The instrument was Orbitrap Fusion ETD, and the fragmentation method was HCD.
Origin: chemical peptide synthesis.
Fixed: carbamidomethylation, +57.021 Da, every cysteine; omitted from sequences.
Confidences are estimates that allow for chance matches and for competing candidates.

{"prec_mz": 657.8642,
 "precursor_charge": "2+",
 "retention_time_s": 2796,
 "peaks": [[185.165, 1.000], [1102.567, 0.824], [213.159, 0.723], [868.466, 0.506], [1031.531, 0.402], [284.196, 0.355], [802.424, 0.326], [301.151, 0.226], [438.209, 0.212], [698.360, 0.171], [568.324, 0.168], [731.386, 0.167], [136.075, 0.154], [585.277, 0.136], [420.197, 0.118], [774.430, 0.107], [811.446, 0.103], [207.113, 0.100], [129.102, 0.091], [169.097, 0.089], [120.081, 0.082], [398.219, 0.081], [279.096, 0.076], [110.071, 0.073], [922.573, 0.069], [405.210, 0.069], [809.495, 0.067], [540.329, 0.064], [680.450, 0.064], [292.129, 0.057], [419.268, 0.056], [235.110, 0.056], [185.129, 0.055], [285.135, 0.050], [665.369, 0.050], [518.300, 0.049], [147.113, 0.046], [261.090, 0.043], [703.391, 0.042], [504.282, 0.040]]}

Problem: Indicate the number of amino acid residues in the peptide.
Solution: Residue count: 12.

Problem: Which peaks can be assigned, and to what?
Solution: 301.151: y(3) | 438.209: y(4) | 585.277: y(5) | 698.360: y(6) | 811.446: y(7) | 868.466: y(8) | 1031.531: y(9) | 1102.567: y(10) | 213.159: b(2) | 284.196: b(3) | 504.282: b(5) | 420.197: y(4)-H2O | 185.165: a(2) | 185.129: int IA | 207.113: int AY-CO | 235.110: int AY | 285.135: int FH | 292.129: int AYG | 398.219: int LFH | 405.210: int IAYG | 110.071: immonium H | 120.081: immonium F | 136.075: immonium Y

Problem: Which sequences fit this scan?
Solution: VIAYGLLFHPNA [very strong, 99%]

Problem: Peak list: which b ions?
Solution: b2, b3 and b5.

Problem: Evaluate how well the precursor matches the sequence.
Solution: Calculated m/z: 657.8639; error: +0.5 ppm.